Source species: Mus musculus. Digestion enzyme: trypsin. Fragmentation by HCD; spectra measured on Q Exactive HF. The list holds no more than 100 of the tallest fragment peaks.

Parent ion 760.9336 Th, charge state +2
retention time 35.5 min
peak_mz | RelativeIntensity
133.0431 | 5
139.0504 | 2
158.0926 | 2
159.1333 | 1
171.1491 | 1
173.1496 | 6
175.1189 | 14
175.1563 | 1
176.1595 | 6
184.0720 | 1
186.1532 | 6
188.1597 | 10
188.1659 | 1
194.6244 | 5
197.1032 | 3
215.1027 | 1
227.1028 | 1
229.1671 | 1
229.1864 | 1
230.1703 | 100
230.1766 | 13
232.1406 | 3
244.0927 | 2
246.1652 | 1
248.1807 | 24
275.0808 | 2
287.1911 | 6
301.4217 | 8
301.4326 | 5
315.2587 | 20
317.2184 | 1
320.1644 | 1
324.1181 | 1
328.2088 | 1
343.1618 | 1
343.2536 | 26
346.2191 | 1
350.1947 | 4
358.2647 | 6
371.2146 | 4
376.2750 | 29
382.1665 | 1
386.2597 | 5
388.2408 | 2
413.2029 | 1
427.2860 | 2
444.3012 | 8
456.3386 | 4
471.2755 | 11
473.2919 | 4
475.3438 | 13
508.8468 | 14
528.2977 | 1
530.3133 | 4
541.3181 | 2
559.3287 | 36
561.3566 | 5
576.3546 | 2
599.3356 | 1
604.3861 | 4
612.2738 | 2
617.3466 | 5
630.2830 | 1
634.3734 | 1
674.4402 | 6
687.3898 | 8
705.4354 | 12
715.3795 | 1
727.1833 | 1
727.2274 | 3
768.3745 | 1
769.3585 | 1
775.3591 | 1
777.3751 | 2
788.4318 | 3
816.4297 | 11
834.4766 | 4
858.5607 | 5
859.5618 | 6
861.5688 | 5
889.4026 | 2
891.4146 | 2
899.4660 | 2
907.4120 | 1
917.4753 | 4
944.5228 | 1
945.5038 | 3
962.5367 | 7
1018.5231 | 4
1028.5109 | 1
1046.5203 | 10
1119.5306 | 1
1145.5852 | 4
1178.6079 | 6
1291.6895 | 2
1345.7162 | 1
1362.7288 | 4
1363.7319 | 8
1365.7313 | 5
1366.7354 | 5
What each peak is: tag ion (230.1703); b3 (559.3287); y1 (376.2750); b1 (343.2536); a1 (315.2587); y2 (475.3438); y4 (705.4354); b5 (816.4297); b7 (1046.5203); b4 (687.3898); b2 (444.3012); y6 (962.5367); y1-H2O (358.2647); y8 (1178.6079); y5 (834.4766); b6 (917.4753); b8 (1145.5852); y3 (604.3861); a7 (1018.5231); a5 (788.4318); y6-NH3 (945.5038); b6-H2O (899.4660); b3-H2O (541.3181); y6-H2O (944.5228); b7-H2O (1028.5109)
Interpretation: [+229.1629]-LTDQETEVK[+229.1629] (prob. 99%)
Chemical formula: C60[13C]8H115N13[15N]2O23
Precursor mass error: +1.8 ppm
Share of listed intensity explained: 54%
Bond coverage: 8 of 8
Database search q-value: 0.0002
Observed mass: 1519.853 Da